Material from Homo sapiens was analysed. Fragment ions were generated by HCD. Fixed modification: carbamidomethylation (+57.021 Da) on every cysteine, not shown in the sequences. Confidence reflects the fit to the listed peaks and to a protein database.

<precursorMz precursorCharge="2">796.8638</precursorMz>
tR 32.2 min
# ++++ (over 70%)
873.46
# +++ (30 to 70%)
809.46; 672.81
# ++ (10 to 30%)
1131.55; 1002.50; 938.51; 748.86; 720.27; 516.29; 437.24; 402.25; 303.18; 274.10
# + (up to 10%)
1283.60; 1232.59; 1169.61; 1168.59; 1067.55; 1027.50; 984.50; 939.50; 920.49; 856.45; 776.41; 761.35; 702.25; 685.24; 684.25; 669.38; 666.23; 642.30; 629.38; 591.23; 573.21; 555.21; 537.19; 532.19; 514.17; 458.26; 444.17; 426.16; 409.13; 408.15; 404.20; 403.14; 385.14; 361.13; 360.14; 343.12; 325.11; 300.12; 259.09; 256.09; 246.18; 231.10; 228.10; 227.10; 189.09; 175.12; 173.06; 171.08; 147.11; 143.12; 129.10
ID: GDTSTEEPM(ox)LNVQR
Certainty: 0.99
Mods: oxidation on M9 | Mass error: -1.1 ppm | Share of listed intensity explained: 70% | Protein: Small ribosomal subunit protein mS34 (MRPS34, P82930) | Protein positions: 182-195 | Order not shown by the fragments: G1-D2
Fragment ions: 171.08 -> TS-18 internal, 173.06 -> b2, 175.12 -> y1, 189.09 -> TS internal, 227.10 -> EP internal, 231.10 -> TE internal, 256.09 -> b3-18, 259.09 -> EE internal, 274.10 -> b3, 303.18 -> y2, 343.12 -> b4-18, 360.14 -> TEE internal, 361.13 -> b4, 402.25 -> y3, 437.24 -> y7(2+), 444.17 -> b5-18, 516.29 -> y4, 573.21 -> b6-18, 591.23 -> b6, 629.38 -> y5, 702.25 -> b7-18, 720.27 -> b7, 776.41 -> y6, 809.46 -> y7-64, 873.46 -> y7, 938.51 -> y8-64, 984.50 -> y8-18, 1002.50 -> y8, 1067.55 -> y9-64, 1131.55 -> y9, 1168.59 -> y10-64, 1232.59 -> y10